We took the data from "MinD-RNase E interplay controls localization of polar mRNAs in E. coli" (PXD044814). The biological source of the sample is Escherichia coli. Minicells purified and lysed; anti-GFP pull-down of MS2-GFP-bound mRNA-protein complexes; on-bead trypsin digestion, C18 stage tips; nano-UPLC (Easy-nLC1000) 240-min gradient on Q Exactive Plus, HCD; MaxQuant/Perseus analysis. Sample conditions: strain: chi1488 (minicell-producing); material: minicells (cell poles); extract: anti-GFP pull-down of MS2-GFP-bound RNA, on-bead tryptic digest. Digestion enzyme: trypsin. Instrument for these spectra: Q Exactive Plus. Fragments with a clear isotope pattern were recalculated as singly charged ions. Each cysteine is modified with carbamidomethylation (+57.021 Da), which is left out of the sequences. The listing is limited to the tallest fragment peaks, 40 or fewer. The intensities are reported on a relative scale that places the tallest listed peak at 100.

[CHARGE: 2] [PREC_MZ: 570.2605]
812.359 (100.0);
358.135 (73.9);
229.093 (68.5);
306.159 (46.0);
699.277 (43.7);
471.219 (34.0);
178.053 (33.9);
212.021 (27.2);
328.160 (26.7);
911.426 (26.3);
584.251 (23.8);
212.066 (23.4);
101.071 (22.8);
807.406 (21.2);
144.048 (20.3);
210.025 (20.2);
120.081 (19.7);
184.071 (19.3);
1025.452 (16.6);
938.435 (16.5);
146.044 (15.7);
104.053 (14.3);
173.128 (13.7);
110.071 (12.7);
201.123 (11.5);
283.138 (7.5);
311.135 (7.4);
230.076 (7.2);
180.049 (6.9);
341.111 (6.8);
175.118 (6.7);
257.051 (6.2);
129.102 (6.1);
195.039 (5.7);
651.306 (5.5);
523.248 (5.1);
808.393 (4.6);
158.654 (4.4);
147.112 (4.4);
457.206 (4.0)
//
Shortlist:
1. NNVLDYDMR, 99%
Modified residues: none
Monoisotopic mass: 1138.5077 Da
Matched intensity: 46%
Bonds covered: 6 of 8
From protein: Penicillin-binding protein 1A (mrcA, P02918)
Position in protein: 305-313
Peak labels:
104.05 → immonium M
175.12 → y(1)
212.07 → b(2)-NH3
229.09 → b(2)
306.16 → y(2)
311.14 → b(3)-NH3
328.16 → b(3)
584.25 → y(4)
699.28 → y(5)
812.36 → y(6)
911.43 → y(7)